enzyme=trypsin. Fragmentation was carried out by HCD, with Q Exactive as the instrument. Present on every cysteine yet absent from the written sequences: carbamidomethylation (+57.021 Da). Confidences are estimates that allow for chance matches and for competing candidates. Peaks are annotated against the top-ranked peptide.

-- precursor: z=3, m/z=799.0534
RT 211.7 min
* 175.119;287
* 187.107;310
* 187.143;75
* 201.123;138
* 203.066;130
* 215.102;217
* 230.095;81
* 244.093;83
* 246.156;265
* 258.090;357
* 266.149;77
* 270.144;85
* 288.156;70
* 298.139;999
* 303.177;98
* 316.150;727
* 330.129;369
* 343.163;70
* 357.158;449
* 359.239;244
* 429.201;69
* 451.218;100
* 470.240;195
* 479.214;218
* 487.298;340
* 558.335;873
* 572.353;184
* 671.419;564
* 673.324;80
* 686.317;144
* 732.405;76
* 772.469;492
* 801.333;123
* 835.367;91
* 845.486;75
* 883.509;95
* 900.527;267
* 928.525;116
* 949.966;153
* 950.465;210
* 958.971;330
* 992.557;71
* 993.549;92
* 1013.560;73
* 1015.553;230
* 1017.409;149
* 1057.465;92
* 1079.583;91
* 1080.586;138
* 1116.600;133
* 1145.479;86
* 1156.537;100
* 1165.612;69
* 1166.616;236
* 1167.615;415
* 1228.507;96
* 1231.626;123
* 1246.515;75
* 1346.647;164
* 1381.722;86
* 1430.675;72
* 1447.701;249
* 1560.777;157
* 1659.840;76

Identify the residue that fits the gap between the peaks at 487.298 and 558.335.
For a gap of 71.037, the match is alanine (A), with residue mass 71.037.

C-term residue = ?
R, arginine.

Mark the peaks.
y1 175.119 | y2 246.156 | y3 359.239 | y4 487.298 | y5 558.335 | y6 671.419 | y7 772.469 | y8 900.527 | y9 1015.553 | y10 1116.600 | y11 1231.626 | y12 1346.647 | y13 1447.701 | y14 1560.777 | y15 1659.840 | y17^2 958.971 | b2 203.066 | b3 316.150 | b4 479.214 | b7 835.367 | y13-NH3 1430.675 | y17-H2O^2 949.966 | y17-NH3^2 950.465 | b3-H2O 298.139 | a3 288.156 | a4 451.218 | internal SL 201.123 | internal PC-CO 230.095 | internal DQ 244.093 | internal PC 258.090 | internal PCV 357.158 | internal PCVL 470.240 | internal PCVLTD 686.317

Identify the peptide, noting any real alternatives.
DSLYPCVLTDDTDQTLAQLAR [0.99]